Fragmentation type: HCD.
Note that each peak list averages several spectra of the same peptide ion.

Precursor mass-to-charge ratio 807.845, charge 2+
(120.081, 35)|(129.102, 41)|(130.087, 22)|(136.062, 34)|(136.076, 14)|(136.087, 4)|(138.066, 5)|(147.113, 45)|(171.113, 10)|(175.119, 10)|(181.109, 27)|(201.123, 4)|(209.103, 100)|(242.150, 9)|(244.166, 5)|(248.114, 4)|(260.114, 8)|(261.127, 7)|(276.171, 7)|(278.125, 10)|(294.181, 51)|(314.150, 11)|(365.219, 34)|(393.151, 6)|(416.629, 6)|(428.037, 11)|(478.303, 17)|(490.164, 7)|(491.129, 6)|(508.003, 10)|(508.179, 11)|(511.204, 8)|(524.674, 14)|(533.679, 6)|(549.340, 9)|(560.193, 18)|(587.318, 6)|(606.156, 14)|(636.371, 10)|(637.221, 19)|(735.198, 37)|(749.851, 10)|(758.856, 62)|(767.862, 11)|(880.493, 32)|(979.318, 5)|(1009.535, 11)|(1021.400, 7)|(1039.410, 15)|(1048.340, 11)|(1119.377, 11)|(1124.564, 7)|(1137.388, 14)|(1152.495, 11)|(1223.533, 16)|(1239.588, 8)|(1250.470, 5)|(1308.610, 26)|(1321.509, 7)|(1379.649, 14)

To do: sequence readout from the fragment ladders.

Neutral mass 1613.675 Da (precursor m/z 807.845, 2+).

y series, reading in from the C-terminus, initial value water plus a proton (19.018):
y1 147.113: +128.095 = K
y2 294.181: +147.068 = F
y3 365.219: +71.038 = A
y4 478.303: +113.084 = L/I
y5 549.340: +71.037 = A
y6 636.371: +87.031 = S
y8 880.493: +244.122 = perhaps F + P, or L/I + M (order unknown)
y9 1009.535: +129.042 = E
y10 1124.564: +115.029 = D
y11 1239.588: +115.024 = D
From the end of the y ladder to the whole peptide (MH+): 375.09 = a stretch that the mass alone does not identify

Take a proton (1.007) as the start and read the b series from the N-terminus:
b2 209.103: +208.096 = perhaps A + H (order unknown)
b(n) 491.129: +282.026 = a stretch that the mass alone does not identify
b(n) 606.156: +115.027 = D
b(n) 735.198: +129.042 = E
b(n) 979.318: +244.120 = perhaps F + P, or L/I + M (order unknown)
b(n) 1137.388: +158.070 = perhaps A + S, or G + T (order unknown)
b(n) 1250.470: +113.082 = L/I
b(n) 1321.509: +71.039 = A
What remains between the final b ion and the whole peptide (MH+, less water)? 275.16 = perhaps F + K (order unknown)

Between the cleavages of b 209.103 and y 1239.588, by the precursor mass: 167.00 = S(+79.97)

So far the sequence reads [gap 208.096]S(+79.97)DDE[gap 244.120]SALAFK, with masses in place of the unread parts. Read L as L or I.

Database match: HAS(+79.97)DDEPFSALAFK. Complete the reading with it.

Gap 208.096 -> HA (208.096)
Gap 244.120 -> PF (244.121)
Calculated mass 1613.676 Da; observed 1613.675 Da.

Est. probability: 0.99
Peak assignments:
b2 209.103
precursor-H3PO4(2+) 758.856
y2 294.181
y1 147.113
y1-H2O 129.102
b6 735.198
F immonium 120.081
y3 365.219
y8 880.493
a2 181.109
y12-H3PO4 1308.610
y1-NH3 130.087
b6-H3PO4 637.221
b10-H2O(2+) 560.193
y4 478.303
b12-H3PO4 1223.533
b10-H3PO4 1039.410
b9-H2O(2+) 524.674
b5 606.156
y13-H3PO4 1379.649
b10 1137.388
b10-H2O 1119.377
y9 1009.535
b9-H2O 1048.340
b5-H3PO4 508.179
b11-H3PO4 1152.495
y6 636.371
b3-H3PO4 278.125
y5 549.340
y11 1239.588
y2-H2O 276.171
b8(2+) 490.164
y10 1124.564
b12 1321.509
b4-H3PO4 393.151
b9(2+) 533.679
int. PFSALA 587.318
b4 491.129
b7(2+) 416.629
b11 1250.470
b8 979.318